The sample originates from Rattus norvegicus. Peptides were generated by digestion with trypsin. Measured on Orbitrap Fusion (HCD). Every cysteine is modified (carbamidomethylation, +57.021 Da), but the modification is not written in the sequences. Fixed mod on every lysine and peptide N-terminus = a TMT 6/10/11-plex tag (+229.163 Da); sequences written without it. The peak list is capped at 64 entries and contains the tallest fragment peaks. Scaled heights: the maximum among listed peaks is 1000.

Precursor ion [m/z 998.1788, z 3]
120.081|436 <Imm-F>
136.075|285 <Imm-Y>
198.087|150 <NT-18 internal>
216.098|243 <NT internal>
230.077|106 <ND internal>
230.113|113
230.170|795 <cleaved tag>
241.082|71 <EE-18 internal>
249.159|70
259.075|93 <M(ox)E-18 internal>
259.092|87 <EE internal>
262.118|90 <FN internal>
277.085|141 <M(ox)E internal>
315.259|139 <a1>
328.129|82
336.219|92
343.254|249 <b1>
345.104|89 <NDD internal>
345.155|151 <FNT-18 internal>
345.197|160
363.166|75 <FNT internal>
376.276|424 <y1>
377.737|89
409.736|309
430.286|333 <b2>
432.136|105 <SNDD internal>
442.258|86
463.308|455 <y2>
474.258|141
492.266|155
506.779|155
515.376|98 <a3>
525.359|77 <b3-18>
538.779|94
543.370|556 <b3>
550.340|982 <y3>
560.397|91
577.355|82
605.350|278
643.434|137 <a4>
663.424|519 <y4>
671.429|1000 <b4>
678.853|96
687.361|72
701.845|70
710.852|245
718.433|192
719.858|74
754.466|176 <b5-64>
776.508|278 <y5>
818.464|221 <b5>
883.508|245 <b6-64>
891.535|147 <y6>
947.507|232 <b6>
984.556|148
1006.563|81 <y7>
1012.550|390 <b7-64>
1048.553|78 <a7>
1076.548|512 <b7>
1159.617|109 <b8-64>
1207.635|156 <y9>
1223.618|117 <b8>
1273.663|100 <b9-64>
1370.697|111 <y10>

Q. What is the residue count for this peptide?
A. The peptide has 22 residues.

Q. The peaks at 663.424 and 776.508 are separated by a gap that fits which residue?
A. A difference of 113.084 is observed; it matches leucine or isoleucine (L/I), residue mass 113.084.

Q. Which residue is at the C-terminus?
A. Lysine, written K.

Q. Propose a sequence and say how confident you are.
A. ISLQM(ox)EEFNTAIYSNDDLLSSK
Assignment confidence: 99%

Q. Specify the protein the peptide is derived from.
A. Reticulon-4 (Rtn4, Q9JK11), residues 802 to 823.